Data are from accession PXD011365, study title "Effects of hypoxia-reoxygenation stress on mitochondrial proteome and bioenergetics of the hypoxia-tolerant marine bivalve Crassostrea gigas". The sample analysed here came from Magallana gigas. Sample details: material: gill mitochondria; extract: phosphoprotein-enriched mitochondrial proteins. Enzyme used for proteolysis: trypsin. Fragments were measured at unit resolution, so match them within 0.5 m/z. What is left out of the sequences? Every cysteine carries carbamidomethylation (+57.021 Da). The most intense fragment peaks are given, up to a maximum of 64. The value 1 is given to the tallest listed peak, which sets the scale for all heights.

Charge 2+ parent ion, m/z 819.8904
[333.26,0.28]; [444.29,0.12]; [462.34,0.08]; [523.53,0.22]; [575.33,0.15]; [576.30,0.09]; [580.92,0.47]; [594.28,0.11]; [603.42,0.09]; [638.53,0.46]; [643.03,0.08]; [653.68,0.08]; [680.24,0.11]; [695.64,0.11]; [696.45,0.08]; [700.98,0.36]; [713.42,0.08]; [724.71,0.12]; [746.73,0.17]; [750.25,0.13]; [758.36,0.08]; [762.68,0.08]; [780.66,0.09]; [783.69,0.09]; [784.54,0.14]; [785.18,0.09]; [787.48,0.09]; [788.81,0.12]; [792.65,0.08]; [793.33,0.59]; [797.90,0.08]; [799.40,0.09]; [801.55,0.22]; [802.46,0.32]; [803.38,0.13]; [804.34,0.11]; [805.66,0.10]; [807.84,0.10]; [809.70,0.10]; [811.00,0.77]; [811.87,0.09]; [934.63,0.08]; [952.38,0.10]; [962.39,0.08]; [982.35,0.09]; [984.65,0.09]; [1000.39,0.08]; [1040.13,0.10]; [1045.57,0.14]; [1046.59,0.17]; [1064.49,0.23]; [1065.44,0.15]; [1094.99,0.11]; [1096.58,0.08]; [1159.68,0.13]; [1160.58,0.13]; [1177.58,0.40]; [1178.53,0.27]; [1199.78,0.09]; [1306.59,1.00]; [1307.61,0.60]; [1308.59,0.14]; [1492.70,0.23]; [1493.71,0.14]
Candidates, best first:
#1 FTDDDRNSILEWK	0.99
Molecular formula: C72H107N19O25
Calculated mass: 1637.7686 Da
Bonds covered: 8 of 12
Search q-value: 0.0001
Order taken from the database: F1-D3, N7-I9
Peak annotations: 333.26 is y2; 444.29 is y3-18; 462.34 is y3; 523.53 is y8^2; 575.33 is y4; 580.92 is y9^2; 594.28 is b5; 638.53 is y10^2; 653.68 is b11^2; 750.25 is b6; 811.00 is prec-18^2; 1045.57 is y8; 1064.49 is b9; 1065.44 is b9 M+1; 1177.58 is b10; 1178.53 is b10 M+1; 1306.59 is b11; 1307.61 is b11 M+1; 1492.70 is b12; 1493.71 is b12 M+1